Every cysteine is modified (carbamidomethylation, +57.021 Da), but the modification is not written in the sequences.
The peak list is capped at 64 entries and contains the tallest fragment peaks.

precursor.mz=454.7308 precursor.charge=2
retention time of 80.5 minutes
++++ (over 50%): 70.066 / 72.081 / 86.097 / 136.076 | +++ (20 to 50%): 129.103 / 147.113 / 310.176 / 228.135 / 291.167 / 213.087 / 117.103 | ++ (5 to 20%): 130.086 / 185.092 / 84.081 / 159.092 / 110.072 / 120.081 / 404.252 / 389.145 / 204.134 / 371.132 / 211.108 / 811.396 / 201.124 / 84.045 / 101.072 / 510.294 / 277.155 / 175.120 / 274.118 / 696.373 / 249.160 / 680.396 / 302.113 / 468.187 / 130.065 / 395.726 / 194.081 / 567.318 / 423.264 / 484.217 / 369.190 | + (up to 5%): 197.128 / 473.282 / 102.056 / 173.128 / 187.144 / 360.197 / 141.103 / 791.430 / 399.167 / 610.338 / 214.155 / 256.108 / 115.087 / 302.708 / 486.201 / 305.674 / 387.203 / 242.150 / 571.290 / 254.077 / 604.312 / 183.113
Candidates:
  PDWSLYK (prob. 99%)
Modifications: none; Elemental formula: C44H61N9O12; Theoretical neutral mass: 907.4440 Da; Matched intensity: 60%; Bond coverage: 6 of 6; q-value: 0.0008; From protein: NADH dehydrogenase [ubiquinone] flavoprotein 3, mitochondrial (nduv-3, Q95XG6); Order not shown by the fragments: none
Peak labels: 147.113 (y1 +K), 310.176 (y2 +Y), 423.264 (y3 +L), 510.294 (y4 +S), 696.373 (y5 +W), 811.396 (y6 +D), 213.087 (b2 +PD), 399.167 (b3 +W), 486.201 (b4 +S), 129.103 (y1-18), 130.086 (y1-17), 468.187 (b4-18), 185.092 (a2), 173.128 (int(SL-28)), 183.113 (int(SL-18)), 201.124 (int(SL)), 249.160 (int(LY-28)), 256.108 (int(WS-18)), 274.118 (int(WS)), 277.155 (int(LY)), 302.113 (int(DW)), 369.190 (int(WSL-18)), 387.203 (int(WSL)), 389.145 (int(DWS)), 70.066 (imm P), 84.081 (imm K-17), 86.097 (imm L/I), 136.076 (imm Y), 159.092 (imm W)

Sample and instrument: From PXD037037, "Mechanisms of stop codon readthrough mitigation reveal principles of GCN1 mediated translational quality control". Species listed for the study: Caenorhabditis elegans and Homo sapiens. The proteins had been digested by trypsin. For these measurements the instrument was Q Exactive HF and fragmentation was done by HCD.